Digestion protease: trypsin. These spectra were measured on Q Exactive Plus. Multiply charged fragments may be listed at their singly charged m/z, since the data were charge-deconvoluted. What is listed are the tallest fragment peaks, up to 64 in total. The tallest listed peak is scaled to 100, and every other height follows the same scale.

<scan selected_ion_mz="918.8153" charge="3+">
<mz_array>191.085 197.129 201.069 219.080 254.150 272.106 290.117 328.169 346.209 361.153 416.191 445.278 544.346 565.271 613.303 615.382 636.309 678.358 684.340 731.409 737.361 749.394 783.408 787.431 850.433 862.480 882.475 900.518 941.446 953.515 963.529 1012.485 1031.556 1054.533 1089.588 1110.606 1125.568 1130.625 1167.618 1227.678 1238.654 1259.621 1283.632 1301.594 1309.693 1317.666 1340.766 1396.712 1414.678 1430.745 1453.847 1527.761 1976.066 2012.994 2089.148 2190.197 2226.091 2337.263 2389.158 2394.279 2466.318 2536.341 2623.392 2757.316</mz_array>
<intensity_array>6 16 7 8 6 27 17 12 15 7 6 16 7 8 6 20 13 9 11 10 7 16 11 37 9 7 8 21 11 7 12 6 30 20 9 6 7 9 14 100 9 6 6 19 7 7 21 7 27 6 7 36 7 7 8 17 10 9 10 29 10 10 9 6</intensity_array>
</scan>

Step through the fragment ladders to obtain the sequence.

The precursor, m/z 918.8153 with charge state 3+, has neutral mass 2753.424 Da.

The y ions, taken from the C-terminus, build up from water plus a proton (19.018):
y ion 346.209: +327.191 = a gap that this step does not resolve
y ion 445.278: +99.069 = V
y ion 544.346: +99.068 = V
y ion 615.382: +71.036 = A
y ion 787.431: +172.049 = tentatively D + G, order unknown
y ion 900.518: +113.087 = L/I
y ion 1031.556: +131.038 = M
y ion 1130.625: +99.069 = V
y ion 1227.678: +97.053 = P
y ion 1340.766: +113.088 = L/I
y ion 1453.847: +113.081 = L/I
y ion 1976.066: +522.219 = a gap that this step does not resolve
y ion 2089.148: +113.082 = L/I
y ion 2190.197: +101.049 = T
y ion 2337.263: +147.066 = F
y ion 2394.279: +57.016 = G
y ion 2536.341: +142.062 = possibly A + A
y ion 2623.392: +87.051 = S
End of the y ladder to MH+: 131.04 = M

Here is the b series, read from the N-terminus and starting from a proton (1.007):
b2 219.080: +218.073 = tentatively A + M(+15.99), or M + S, order unknown
b3 290.117: +71.037 = A
b4 361.153: +71.036 = A
b ion 1301.594: +940.441 = a gap that this step does not resolve
b ion 1414.678: +113.084 = L/I
b ion 1527.761: +113.083 = L/I

These singly charged ions give only part of the sequence: MSAAGFTL<522.219>LLPVML<172.049>AVV<327.191>. Read L as L or I.

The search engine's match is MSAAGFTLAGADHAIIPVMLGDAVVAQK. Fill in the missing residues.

AGADHA weighs 522.219, for the gap of 522.219.
GD weighs 172.048, for the gap of 172.049.
AQK weighs 327.191, for the gap of 327.191.
Peptide mass: 2753.424 Da (calculated).

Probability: 99%
Fragment matches:
* 346.209 = y3
* 445.278 = y4
* 544.346 = y5
* 615.382 = y6
* 787.431 = y8
* 900.518 = y9
* 1031.556 = y10
* 1130.625 = y11
* 1227.678 = y12
* 1340.766 = y13
* 1453.847 = y14
* 1976.066 = y20
* 2089.148 = y21
* 2190.197 = y22
* 2337.263 = y23
* 2394.279 = y24
* 2536.341 = y26
* 2623.392 = y27
* 219.080 = b2
* 290.117 = b3
* 361.153 = b4
* 1301.594 = b14
* 1414.678 = b15
* 1527.761 = b16
* 201.069 = b2-H2O
* 272.106 = b3-H2O
* 191.085 = a2
* 197.129 = int PV
* 328.169 = int PVM
* 613.303 = int PVMLGD